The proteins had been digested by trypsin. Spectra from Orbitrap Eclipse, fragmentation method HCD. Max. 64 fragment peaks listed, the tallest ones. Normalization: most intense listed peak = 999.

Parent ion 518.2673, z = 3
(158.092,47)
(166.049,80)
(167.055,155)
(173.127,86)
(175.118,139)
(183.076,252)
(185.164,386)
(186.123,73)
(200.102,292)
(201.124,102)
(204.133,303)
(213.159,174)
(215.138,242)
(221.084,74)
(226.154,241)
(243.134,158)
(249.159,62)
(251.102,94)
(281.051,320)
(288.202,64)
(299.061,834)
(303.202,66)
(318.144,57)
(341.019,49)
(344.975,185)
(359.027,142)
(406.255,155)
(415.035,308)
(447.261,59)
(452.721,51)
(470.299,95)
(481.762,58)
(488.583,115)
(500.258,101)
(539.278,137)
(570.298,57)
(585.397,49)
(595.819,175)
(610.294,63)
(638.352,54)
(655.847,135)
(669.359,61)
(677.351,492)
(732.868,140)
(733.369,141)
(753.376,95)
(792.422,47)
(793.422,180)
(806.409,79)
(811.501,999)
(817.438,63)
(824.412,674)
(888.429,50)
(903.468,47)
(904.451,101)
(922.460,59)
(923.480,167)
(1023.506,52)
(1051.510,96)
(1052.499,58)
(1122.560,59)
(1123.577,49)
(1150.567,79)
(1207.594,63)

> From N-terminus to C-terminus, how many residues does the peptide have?
It has 13 residues.

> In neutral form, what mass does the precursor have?
1551.780 Da, i.e. (m/z − 1.00728) × 3.

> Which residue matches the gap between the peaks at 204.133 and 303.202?
Taking the difference yields 99.069, in agreement with valine (V), residue mass 99.068.

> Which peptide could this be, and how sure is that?
AQYIDRPVC[+57.0215]FVGK
Confidence: 0.99

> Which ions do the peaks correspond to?
204.133 is y2, 303.202 is y3, 610.294 is y5, 806.409 is y7, 481.762 is y8²⁺, 539.278 is y9²⁺, 595.819 is y10²⁺, 677.351 is y11²⁺, 200.102 is b2, 186.123 is y2-H2O, 732.868 is y12-NH3²⁺, 183.076 is b2-NH3, 733.369 is y12-NH3²⁺ iso1

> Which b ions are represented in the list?
b2.

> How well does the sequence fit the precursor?
With a calculated m/z of 518.2695, the error comes to -4.3 ppm.